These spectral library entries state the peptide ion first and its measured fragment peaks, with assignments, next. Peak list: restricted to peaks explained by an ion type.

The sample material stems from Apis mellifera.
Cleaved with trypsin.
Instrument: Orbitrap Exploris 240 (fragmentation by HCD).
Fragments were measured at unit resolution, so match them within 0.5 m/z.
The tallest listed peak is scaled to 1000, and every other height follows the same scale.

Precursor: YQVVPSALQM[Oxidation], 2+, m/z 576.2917
(166.1;350) y1
(275.1;86) b2-NH3
(276.2;323) y2-H2O
(277.1;350) y2-NH3
(292.2;1000) b2
(294.2;160) y2
(391.2;412) b3
(392.2;81) b3 13C
(407.2;65) y3
(662.3;127) y6
Confidence: high

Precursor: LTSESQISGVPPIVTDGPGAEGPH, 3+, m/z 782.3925
(156.2;431) y1
(197.2;349) b2-H2O
(215.2;933) b2
(235.2;277) y2-H2O
(253.2;423) y2
(310.2;888) y3
(421.2;256) y4-H2O
(439.3;344) y4
(510.2;280) y5
(567.3;225) y6
(664.4;459) y7
(672.4;361) y14++
(721.4;1000) y8
(722.4;337) y8 13C
(836.4;390) y9
(919.5;216) y10-H2O
(937.5;588) y10
(938.5;285) y10 13C
(1036.6;404) y11
(1037.6;210) y11 13C
Confidence: high

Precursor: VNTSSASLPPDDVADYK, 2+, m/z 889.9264
(136.2;145) Imm-Y
(147.2;90) y1
(186.2;91) a2
(197.2;135) b2-NH3
(214.1;274) b2
(310.2;207) y2
(315.3;172) b3
(425.2;346) y3
(496.3;211) y4
(595.3;283) y5
(596.4;93) y5 13C
(710.4;564) y6
(711.4;192) y6 13C
(922.5;103) y8
(1001.6;107) y9-H2O
(1019.5;1000) y9
(1020.5;577) y9 13C
Confidence: high

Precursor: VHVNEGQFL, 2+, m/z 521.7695
(110.2;57) Imm-H
(120.2;1000) Imm-F
(132.2;185) y1
(209.2;46) a2
(220.2;51) b2-NH3
(237.2;265) b2
(279.2;219) y2
(336.3;193) b3
(450.2;72) b4
(579.4;109) b5
(636.4;105) b6
(637.4;50) b6 13C
(736.5;46) a7
(747.4;32) b7-NH3
(764.4;177) b7
(765.4;64) b7 13C
Confidence: high